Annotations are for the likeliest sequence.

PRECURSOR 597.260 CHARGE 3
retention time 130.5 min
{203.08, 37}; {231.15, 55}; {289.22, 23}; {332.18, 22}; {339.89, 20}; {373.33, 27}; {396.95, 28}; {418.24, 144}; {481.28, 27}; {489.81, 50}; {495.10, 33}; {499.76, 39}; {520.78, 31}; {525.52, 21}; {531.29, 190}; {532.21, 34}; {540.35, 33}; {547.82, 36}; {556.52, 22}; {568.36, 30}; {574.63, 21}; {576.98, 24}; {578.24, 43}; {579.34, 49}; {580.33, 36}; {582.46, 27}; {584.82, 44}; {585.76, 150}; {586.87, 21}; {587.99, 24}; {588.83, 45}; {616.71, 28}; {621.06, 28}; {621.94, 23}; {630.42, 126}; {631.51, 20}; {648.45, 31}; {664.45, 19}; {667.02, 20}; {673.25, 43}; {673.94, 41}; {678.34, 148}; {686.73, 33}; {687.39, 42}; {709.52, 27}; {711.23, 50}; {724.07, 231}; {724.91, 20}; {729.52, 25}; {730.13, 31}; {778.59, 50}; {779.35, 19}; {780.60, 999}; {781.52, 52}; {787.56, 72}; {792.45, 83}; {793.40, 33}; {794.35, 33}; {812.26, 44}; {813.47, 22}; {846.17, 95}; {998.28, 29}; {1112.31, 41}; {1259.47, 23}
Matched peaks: 289.22: y2, 332.18: b3, 418.24: y3, 489.81: y7(2+), 495.10: b4, 499.76: b8(2+), 531.29: y4, 532.21: y4 iso1, 540.35: y8(2+), 578.24: b5-H2O, 630.42: b10(2+), 648.45: y10(2+), 678.34: y5, 686.73: b11(2+), 711.23: b6, 787.56: y12(2+), 792.45: y6, 793.40: y6 iso1, 812.26: b7, 998.28: b8, 1112.31: b9, 1259.47: b10
First choice: SEDYTDTWNFLENR
Reliability: 0.99
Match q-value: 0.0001
Stretches of unproven order: S1-E2, T5-D6, N13-R14

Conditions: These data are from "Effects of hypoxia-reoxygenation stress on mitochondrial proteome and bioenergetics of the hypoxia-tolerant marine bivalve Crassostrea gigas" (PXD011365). The sample was obtained from Magallana gigas. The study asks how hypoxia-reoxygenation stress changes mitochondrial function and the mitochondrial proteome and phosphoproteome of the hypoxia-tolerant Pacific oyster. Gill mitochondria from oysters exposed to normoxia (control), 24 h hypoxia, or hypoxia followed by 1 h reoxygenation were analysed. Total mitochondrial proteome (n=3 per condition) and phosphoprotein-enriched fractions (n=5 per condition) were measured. Conditions of this sample: material: gill mitochondria; extract: phosphoprotein-enriched mitochondrial proteins. For digestion, trypsin was used. Fragmentation was carried out by CID. Low-resolution MS/MS; allow 0.5 m/z on fragment masses.